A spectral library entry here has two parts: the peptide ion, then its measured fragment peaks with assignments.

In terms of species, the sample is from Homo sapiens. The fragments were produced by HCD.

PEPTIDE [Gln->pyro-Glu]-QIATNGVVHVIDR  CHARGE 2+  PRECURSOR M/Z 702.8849
110.072 50 H immonium
120.081 29
129.066 12
129.102 14
136.076 15
145.097 19 internal AT-CO
155.081 20 internal AT-H2O
172.071 15 internal NG
173.092 17 internal AT
175.119 100 y1+
185.127 15 internal IA
187.144 12
197.128 43 a2+
201.123 14
209.140 13 internal VH-CO
211.181 14
215.139 17
216.098 17 internal TN
225.122 13 b2+
232.140 24
237.135 32 internal VH
273.119 22 y2-NH3+
288.202 11
290.146 18 y2+
296.160 20 b3+
320.181 21
327.165 18
336.202 17 internal VVH
379.197 20 b4-H2O+
397.209 16 b4+
398.205 12
403.230 37 y3+
502.297 41 y4+
568.271 50 b6+
622.325 14 y5-NH3+
639.356 80 y5+
738.424 64 y6+
837.492 14 y7+
894.513 37 y8+
1008.557 35 y9+
Assignment confidence: almost certain, 99%